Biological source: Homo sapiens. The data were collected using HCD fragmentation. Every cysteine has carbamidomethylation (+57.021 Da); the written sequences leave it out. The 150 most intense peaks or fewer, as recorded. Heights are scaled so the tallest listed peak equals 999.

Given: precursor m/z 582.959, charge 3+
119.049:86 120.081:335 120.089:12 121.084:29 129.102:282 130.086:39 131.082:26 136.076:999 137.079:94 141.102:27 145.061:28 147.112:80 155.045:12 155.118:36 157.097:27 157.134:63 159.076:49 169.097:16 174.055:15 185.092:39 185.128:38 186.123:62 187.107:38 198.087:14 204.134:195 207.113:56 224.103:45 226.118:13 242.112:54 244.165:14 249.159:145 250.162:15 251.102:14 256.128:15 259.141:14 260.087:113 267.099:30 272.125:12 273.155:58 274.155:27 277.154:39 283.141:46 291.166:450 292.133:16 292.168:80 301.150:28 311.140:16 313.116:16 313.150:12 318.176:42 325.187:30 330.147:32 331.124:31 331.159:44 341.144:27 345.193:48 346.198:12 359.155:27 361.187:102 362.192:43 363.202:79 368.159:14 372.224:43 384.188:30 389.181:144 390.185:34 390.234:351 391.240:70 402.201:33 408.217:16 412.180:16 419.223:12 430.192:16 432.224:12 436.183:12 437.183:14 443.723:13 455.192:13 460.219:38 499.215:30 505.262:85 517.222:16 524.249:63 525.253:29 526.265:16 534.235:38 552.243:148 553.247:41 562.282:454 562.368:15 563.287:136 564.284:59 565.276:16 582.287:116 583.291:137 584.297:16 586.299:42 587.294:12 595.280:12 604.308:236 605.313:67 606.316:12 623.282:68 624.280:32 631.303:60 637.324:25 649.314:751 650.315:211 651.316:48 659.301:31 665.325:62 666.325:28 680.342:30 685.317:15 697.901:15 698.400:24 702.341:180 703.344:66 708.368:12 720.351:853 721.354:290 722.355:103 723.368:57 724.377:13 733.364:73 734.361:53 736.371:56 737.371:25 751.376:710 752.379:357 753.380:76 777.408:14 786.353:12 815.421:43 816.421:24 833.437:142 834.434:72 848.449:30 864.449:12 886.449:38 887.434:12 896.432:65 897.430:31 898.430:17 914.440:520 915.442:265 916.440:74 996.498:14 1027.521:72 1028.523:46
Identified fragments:
y1: 147.112
y2: 204.134
y3: 291.166
y4: 390.234
y5: 505.262
y6: 562.282
y7: 649.314
y8: 720.351
y9: 833.437
y10: 996.498
b3: 363.202
b6: 604.308
b7: 751.376
b8: 914.440
b9: 1027.521
y1-H2O: 129.102
y1-NH3: 130.086
y2-H2O: 186.123
y2-NH3: 187.107
y3-H2O: 273.155
y4-H2O: 372.224
y7-H2O: 631.303
y8-H2O: 702.341
y9-H2O: 815.421
y9-H2O++: 408.217
b3-H2O: 345.193
b6-H2O: 586.299
b7-H2O: 733.364
b8-H2O: 896.432
a8: 886.449
internal-AS-CO: 131.082
internal-AP-CO: 141.102
internal-SG: 145.061
internal-PS-CO: 157.097
internal-IA-CO: 157.134
internal-AS: 159.076
internal-AP: 169.097
internal-PS: 185.092
internal-IA: 185.128
internal-PSG-H2O: 224.103
internal-PSG: 242.112
internal-YI-CO: 249.159
internal-APS: 256.128
internal-SGD: 260.087
internal-GDV: 272.125
internal-YI: 277.154
internal-FY-CO: 283.141
internal-FY: 311.140
internal-APSG: 313.150
internal-ASGD: 331.124
internal-SGDV: 359.155
internal-GFY: 368.159
internal-PSGF: 389.181
internal-SGFY: 455.192
internal-PSGFY: 552.243
internal-PSGFYI: 665.325
imm(F): 120.081
imm(Y): 136.076
imm(F) isotope: 121.084
imm(Y) isotope: 137.079
internal-YI-CO isotope: 250.162
y3 isotope: 292.168
b3-H2O isotope: 346.198
internal-PSGF isotope: 390.185
y4 isotope: 391.240
internal-PSGFY isotope: 553.247
y6 isotope: 563.287
b6 isotope: 605.313
b6 2nd isotope: 606.316
y7 isotope: 650.315
y7 2nd isotope: 651.316
internal-PSGFYI isotope: 666.325
y8-H2O isotope: 703.344
y8 isotope: 721.354
y8 2nd isotope: 722.355
b7-H2O isotope: 734.361
b7 isotope: 752.379
b7 2nd isotope: 753.380
y9-H2O isotope: 816.421
y9 isotope: 834.434
b8-H2O isotope: 897.430
b8-H2O 2nd isotope: 898.430
b8 isotope: 915.442
b8 2nd isotope: 916.440
b9 isotope: 1028.523
Possible peptides:
1) KYAPSGFYIASGDVSGK (very high, 99%)
PTMs: none; Intensity explained: 85%; Bonds covered: 12 of 16; Source protein: WD repeat-containing protein 1 (WDR1, O75083); Order not shown by the fragments: K1-A3, P4-G6